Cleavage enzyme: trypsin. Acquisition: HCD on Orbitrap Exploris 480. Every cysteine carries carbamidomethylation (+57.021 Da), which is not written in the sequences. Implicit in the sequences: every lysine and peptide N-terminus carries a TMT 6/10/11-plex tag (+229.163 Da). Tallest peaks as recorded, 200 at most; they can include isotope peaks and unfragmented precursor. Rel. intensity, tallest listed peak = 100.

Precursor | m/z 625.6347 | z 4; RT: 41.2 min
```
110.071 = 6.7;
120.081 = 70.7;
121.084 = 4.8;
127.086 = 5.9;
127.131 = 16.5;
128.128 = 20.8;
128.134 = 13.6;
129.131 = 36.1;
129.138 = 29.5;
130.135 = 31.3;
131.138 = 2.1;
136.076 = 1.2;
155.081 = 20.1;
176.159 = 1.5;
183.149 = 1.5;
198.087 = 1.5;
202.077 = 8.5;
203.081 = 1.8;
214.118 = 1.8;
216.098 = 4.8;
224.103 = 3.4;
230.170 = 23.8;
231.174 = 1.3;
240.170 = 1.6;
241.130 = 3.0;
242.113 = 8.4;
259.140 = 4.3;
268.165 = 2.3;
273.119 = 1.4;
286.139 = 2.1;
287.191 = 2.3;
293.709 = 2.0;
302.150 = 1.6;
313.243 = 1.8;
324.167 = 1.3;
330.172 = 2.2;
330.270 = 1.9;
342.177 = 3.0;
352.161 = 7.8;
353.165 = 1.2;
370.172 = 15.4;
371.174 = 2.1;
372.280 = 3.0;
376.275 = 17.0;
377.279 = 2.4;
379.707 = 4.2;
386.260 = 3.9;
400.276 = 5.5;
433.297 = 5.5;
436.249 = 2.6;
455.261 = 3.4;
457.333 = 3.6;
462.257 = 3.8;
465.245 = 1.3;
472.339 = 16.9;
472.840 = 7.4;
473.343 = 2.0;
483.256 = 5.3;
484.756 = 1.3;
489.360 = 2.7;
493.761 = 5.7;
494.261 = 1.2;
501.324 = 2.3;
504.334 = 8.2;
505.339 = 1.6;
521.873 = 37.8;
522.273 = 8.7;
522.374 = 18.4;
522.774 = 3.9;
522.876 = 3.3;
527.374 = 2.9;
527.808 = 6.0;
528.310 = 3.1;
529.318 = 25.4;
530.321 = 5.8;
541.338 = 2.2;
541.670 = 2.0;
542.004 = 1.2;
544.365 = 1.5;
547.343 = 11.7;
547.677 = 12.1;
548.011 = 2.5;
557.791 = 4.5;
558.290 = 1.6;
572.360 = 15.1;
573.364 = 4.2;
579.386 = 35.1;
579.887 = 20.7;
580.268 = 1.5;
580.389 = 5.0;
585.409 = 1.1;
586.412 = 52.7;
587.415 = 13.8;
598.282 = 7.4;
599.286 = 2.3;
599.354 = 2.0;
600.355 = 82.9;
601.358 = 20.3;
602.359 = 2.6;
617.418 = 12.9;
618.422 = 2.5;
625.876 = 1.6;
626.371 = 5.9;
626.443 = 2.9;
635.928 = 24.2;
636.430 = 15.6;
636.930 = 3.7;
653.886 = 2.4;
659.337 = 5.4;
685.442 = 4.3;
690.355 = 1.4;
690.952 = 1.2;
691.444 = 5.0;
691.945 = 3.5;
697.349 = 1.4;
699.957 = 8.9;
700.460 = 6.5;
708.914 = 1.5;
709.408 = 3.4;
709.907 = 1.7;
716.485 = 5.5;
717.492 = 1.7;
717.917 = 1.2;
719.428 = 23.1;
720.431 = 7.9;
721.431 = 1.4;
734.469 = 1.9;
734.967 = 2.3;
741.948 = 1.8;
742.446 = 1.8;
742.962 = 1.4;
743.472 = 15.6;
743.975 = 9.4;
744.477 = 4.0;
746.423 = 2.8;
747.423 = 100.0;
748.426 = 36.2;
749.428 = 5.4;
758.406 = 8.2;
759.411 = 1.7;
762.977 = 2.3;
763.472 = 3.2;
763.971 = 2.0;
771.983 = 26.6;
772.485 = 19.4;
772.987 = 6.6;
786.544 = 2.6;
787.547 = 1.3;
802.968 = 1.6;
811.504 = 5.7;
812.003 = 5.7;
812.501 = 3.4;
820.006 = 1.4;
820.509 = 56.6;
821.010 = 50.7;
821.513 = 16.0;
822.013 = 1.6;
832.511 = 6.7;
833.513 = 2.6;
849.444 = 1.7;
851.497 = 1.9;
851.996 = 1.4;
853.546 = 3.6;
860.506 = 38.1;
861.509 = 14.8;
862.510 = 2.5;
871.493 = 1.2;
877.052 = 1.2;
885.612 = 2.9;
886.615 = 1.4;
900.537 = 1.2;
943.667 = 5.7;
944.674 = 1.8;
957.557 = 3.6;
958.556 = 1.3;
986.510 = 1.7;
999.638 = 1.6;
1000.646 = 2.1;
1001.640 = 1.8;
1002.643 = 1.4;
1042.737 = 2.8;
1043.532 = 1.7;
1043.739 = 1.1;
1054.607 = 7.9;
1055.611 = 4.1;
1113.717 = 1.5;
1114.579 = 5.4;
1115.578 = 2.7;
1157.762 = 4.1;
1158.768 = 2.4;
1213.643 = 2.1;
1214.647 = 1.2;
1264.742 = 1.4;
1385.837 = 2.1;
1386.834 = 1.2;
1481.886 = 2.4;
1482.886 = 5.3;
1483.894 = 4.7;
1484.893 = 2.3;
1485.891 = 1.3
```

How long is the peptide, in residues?
Residue count: 17.

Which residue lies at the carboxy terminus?
Lysine, K.

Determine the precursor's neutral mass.
Mass (neutral) 2498.510 Da, computed as (m/z − 1.00728) × 4.

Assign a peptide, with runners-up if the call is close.
GIEAFLPGSQIDVKPIK
Estimated confidence: near certain
Other candidates: none

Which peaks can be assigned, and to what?
120.081 immonium F, 121.084 immonium F iso1, 127.086 internal PG-CO, 127.131 tag reporter, 128.128 tag reporter, 128.134 tag reporter, 129.131 tag reporter, 129.138 tag reporter, 130.135 tag reporter, 131.138 tag reporter, 155.081 internal PG, 198.087 internal SQ-H2O, 216.098 internal SQ, 224.103 internal PGS-H2O, 230.170 intact tag, 231.174 intact tag iso1, 242.113 internal PGS, 268.165 internal LPG, 273.119 internal GSQ, 287.191 b1, 293.709 y3++, 370.172 internal PGSQ, 371.174 internal PGSQ iso1, 372.280 a2, 376.275 y1, 377.279 y1 iso1, 400.276 b2, 457.333 internal VK, 472.339 y4++, 472.840 y4++ iso1, 473.343 y4++ iso2, 483.256 internal PGSQI, 489.360 y2, 501.324 a3, 521.873 y5++, 522.374 y5++ iso1, 522.876 y5++ iso2, 529.318 b3, 530.321 b3 iso1, 547.343 y11+++, 547.677 y11+++ iso1, 548.011 y11+++ iso2, 572.360 a4, 573.364 a4 iso1, 579.386 y6++, 579.887 y6++ iso1, 580.389 y6++ iso2, 586.412 y3, 587.415 y3 iso1, 598.282 internal PGSQID, 599.286 internal PGSQID iso1, 600.355 b4, 601.358 b4 iso1, 602.359 b4 iso2, 635.928 y7++, 636.430 y7++ iso1, 636.930 y7++ iso2, 685.442 internal IDVK, 690.952 y8-H2O++, 691.444 y8-NH3++, 691.945 y8-NH3++ iso1, 699.957 y8++, 700.460 y8++ iso1, 719.428 a5, 720.431 a5 iso1, 721.431 a5 iso2, 734.469 y9-H2O++, 734.967 y9-NH3++, 743.472 y9++, 743.975 y9++ iso1, 744.477 y9++ iso2, 747.423 b5, 748.426 b5 iso1, 749.428 b5 iso2, 762.977 y10-H2O++, 763.472 y10-NH3++, 763.971 y10-NH3++ iso1, 771.983 y10++, 772.485 y10++ iso1, 772.987 y10++ iso2, 811.504 y11-H2O++, 812.003 y11-H2O++ iso1, 812.501 y11-H2O++ iso2, 820.509 y11++, 821.010 y11++ iso1, 821.513 y11++ iso2, 822.013 y11++ iso3, 832.511 a6, 833.513 a6 iso1, 860.506 b6, 861.509 b6 iso1, 862.510 b6 iso2, 877.052 y12++, 943.667 y4, 944.674 y4 iso1, 957.557 b7, 958.556 b7 iso1, 1042.737 y5, 1043.739 y5 iso1, 1157.762 y6, 1158.768 y6 iso1